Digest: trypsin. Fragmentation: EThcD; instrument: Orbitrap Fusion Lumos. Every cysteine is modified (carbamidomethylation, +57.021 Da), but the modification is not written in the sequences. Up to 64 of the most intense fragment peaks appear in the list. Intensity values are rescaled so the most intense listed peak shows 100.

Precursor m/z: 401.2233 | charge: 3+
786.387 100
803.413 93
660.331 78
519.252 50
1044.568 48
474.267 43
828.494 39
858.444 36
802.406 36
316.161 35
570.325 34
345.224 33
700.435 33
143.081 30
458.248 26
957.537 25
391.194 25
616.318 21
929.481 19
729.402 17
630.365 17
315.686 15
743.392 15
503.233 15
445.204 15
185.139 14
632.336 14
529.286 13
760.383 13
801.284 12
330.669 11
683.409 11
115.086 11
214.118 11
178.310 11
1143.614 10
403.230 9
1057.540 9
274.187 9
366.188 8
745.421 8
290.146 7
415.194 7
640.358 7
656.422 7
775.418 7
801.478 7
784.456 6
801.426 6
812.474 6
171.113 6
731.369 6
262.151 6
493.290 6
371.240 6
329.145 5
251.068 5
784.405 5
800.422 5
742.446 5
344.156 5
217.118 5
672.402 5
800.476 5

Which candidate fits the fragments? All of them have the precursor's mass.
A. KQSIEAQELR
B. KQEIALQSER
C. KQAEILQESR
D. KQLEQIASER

(C)
Matched b, y, c and z ions per candidate: 5 for A, 14 for B, 20 for C and 6 for D.

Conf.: very high, 99%
Fragment matches: {"y2": 262.151, "c2": 274.187, "int. QAE": 329.145, "c3": 345.224, "y3": 391.194, "c4": 474.267, "z4": 503.233, "y4": 519.252, "b5": 570.325, "z5": 616.318, "y5": 632.336, "b6": 683.409, "c6": 700.435, "z6": 729.402, "y6": 745.421, "c7": 828.494, "z7": 858.444, "z8": 929.481, "c8": 957.537, "c9": 1044.568, "z9": 1057.540}